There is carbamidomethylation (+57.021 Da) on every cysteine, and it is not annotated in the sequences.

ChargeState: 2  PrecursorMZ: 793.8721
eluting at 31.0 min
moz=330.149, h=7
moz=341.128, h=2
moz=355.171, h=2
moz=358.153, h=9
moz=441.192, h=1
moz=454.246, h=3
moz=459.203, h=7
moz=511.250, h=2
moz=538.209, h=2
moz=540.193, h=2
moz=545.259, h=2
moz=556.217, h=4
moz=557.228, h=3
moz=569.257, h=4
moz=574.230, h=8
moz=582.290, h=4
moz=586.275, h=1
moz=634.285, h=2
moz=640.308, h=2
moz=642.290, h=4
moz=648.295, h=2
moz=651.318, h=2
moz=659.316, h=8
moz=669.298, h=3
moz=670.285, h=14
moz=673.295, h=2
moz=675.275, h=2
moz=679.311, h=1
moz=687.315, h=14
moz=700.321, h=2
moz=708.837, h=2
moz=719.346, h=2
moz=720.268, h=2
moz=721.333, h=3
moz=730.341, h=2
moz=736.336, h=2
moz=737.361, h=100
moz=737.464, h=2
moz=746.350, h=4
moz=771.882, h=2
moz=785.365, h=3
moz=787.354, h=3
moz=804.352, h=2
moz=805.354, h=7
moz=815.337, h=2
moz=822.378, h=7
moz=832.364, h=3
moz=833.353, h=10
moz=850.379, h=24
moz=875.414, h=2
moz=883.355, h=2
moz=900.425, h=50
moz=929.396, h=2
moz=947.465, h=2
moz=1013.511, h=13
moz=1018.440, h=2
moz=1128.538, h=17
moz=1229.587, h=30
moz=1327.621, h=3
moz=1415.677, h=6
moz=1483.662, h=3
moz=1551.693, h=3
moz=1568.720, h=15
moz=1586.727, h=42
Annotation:
* 341.128 = b3-17
* 355.171 = y3
* 358.153 = b3
* 441.192 = b4-18
* 454.246 = y4
* 459.203 = b4
* 556.217 = b5-18
* 574.230 = b5
* 582.290 = internal-PADVQA
* 640.308 = y6
* 659.316 = a6
* 669.298 = b6-18
* 670.285 = b6-17
* 687.315 = b6
* 719.346 = y7-18
* 737.361 = y7
* 822.378 = a7
* 832.364 = b7-18
* 833.353 = b7-17
* 850.379 = b7
* 900.425 = y8
* 1013.511 = y9
* 1128.538 = y10
* 1229.587 = y11
* 1415.677 = y12
* 1586.727 = p
Top hit: NGWTDLYPADVQAH, 0.99
Modifications: none | Intensity explained: 78% | Bond coverage: 9 of 13 | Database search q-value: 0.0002 | Measured neutral mass: 1585.730 Da | Stretches of unproven order: N1-G2, A9-D10, Q12-H14

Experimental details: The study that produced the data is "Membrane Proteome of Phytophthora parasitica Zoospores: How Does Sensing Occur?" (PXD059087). The sample is from Phytophthora nicotianae. Conditions of this sample: material: zoospore flagella membrane fraction; time: zoospore stage; medium: V8 liquid medium, then 2% water agar for 7 days, zoospores released in water; extract: membrane-enriched (Mem-PER), SDS-PAGE gel band in-gel tryptic digest. Cleavage enzyme: trypsin. The peptides were measured on timsTOF Pro.